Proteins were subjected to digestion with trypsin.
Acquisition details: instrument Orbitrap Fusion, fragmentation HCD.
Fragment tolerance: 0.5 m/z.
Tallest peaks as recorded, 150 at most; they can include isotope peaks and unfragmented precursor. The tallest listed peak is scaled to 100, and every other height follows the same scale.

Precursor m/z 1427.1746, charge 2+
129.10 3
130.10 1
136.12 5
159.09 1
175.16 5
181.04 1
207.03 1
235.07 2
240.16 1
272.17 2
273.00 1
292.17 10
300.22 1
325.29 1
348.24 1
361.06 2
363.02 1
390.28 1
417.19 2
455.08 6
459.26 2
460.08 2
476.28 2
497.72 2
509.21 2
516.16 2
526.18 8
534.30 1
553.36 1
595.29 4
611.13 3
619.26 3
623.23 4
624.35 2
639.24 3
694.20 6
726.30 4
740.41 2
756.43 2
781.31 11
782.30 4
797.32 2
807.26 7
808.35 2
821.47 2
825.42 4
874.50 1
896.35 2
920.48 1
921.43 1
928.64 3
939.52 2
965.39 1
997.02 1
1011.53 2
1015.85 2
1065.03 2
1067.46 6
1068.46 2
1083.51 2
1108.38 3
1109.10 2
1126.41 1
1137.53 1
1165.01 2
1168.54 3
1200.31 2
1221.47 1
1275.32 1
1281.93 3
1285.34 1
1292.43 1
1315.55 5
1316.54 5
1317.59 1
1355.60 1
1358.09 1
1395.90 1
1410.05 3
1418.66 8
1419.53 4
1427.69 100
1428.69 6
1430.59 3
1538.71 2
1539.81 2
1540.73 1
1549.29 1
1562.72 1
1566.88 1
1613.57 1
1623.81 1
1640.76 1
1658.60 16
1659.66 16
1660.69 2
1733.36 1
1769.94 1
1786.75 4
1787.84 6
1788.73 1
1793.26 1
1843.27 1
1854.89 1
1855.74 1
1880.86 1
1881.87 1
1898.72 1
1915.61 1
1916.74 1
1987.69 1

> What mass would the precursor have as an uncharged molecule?
2852.335 Da; that is (m/z − 1.00728) times 2.

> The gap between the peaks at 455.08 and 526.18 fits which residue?
Here the gap is 71.10, a match for alanine (A) with its residue mass of 71.04.

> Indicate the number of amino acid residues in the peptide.
24 residues long.

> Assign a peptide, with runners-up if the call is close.
YQYALSVLEKPMDFTGNDTYNLDR
How sure: 99%

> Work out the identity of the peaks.
ion	m/z
y1	175.16
y6	781.31
y7	896.35
y10	1168.54
y11	1315.55
y12	1430.59
y14	1658.60
y15	1786.75
y20^2+	1165.01
y21^2+	1200.31
b2	292.17
b3	455.08
b4	526.18
b5	639.24
b6	726.30
b7	825.42
b13	1538.71
y2-H2O	272.17
y14-H2O	1640.76
y16-NH3	1898.72
b4-NH3	509.21
b7-H2O	807.26
b8-H2O	920.48
b15-NH3	1769.94
a7	797.32
y6 13C	782.30
b13 13C	1539.81
y14 13C	1659.66

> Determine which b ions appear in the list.
b2, b3, b4, b5, b6, b7 and b13.

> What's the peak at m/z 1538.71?
Ion: b13. m/z: 1538.71. Corresponds to the first 13 residues (YQYALSVLEKPMD), charge 1+.